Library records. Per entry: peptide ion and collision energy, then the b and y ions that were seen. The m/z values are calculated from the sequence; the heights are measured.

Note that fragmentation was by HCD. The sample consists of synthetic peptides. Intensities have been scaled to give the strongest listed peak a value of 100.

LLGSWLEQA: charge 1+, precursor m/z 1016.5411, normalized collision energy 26
218.1135   32 (y2)
227.1754   11 (b2)
347.1561   15 (y3)
371.2289   13 (b4)
460.2402   18 (y4)
557.3082   100 (b5)
646.3195   23 (y5)
670.3923   59 (b6)
790.3730   12 (y7)
799.4349   59 (b7)
903.4570   10 (y8)
927.4935   49 (b8)

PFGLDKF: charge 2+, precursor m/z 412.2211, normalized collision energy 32
166.0863   100 (y1)
245.1284   38 (b2)
294.1812   90 (y2)
302.1499   67 (b3)
409.2082   51 (y3)
530.2609   17 (b5)
579.3137   95 (y5)
726.3821   49 (y6)

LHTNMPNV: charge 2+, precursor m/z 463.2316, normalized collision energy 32
118.0863   31 (y1)
232.1292   15 (y2)
251.1503   50 (b2)
329.1819   31 (y3)
352.1979   18 (b3)
466.2408   53 (b4)
597.2814   100 (b5)
694.3341   3 (b6)
808.3770   12 (b7)

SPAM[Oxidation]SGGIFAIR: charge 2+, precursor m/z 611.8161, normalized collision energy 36
175.1190   26 (y1)
185.0921   42 (b2)
256.1292   43 (b3)
288.2030   4 (y2)
359.2401   8 (y3)
403.1646   11 (b4)
484.2551   1 (y9²⁺)
506.3085   18 (y4)
519.7737   1 (y10²⁺)
568.3000   10 (y11²⁺)
619.3926   6 (y5)
676.4141   14 (y6)
733.4355   49 (y7)
820.4676   100 (y8)
967.5030   17 (y9)
1038.5400   19 (y10)

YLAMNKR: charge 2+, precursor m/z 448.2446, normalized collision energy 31
175.1190   14 (y1)
274.6523   2 (y4²⁺)
277.1547   16 (b2)
303.2139   2 (y2)
310.1709   15 (y5²⁺)
348.1918   3 (b3)
366.7129   14 (y6²⁺)
417.2568   8 (y3)
548.2973   20 (y4)
619.3344   100 (y5)
732.4185   17 (y6)

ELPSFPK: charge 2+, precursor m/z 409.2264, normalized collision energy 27
147.1128   4 (y1)
243.1339   7 (b2)
244.1656   23 (y2)
288.1630   100 (y5²⁺)
391.2340   7 (y3)
478.2660   13 (y4)
575.3188   80 (y5)

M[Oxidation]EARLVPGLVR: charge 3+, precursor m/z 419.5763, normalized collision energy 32
175.1190   21 (y1)
252.6154   15 (b4²⁺)
271.1765   32 (y5²⁺)
274.1874   4 (y2)
277.0853   2 (b2)
309.1574   9 (b5²⁺)
387.2714   5 (y3)
444.2929   37 (y4)
455.3033   2 (y8²⁺)
490.8218   10 (y9²⁺)
504.2235   17 (b4)
541.3456   100 (y5)
555.3431   6 (y10²⁺)
617.3076   20 (b5)
640.4141   2 (y6)
716.3760   6 (b6)
753.4981   1 (y7)